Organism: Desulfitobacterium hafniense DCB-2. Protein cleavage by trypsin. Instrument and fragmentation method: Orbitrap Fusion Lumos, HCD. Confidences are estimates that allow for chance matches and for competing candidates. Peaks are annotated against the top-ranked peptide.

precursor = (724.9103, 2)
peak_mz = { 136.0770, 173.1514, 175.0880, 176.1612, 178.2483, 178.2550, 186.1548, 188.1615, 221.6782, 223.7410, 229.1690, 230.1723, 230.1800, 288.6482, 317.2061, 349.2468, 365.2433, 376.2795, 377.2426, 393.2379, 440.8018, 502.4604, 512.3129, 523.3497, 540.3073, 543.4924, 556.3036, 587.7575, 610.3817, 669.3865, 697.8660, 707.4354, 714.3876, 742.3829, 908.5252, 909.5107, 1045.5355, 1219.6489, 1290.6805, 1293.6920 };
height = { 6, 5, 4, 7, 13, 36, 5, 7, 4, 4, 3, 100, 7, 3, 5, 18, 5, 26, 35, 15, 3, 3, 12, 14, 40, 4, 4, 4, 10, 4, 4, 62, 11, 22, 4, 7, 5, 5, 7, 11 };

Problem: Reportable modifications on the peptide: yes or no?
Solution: Yes. On the peptide: a TMT 6/10/11-plex tag on the N-terminus and a TMT 6/10/11-plex tag on K7.

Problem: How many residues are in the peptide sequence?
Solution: Number of residues: 7.

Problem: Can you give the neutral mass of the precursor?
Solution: The neutral mass is 1447.806 Da, from (m/z − 1.00728) × 2.

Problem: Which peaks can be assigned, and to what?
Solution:
- 136.0770: immonium Y
- 230.1723: intact tag
- 365.2433: a1
- 376.2795: y1
- 393.2379: b1
- 523.3497: y2
- 556.3036: b2
- 610.3817: y3
- 707.4354: y4
- 714.3876: a3
- 742.3829: b3

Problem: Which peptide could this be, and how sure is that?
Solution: [+229.1629]-YYWPSFK[+229.1629], very high, 99%

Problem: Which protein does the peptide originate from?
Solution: Uroporphyrinogen decarboxylase (URO-D) domain-containing protein (Dhaf_0721, B8FVZ9), residues 260 to 266.

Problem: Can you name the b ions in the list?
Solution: b1, b2 and b3.

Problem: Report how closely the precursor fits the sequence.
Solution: Calc. m/z 724.9026, error +10.7 ppm.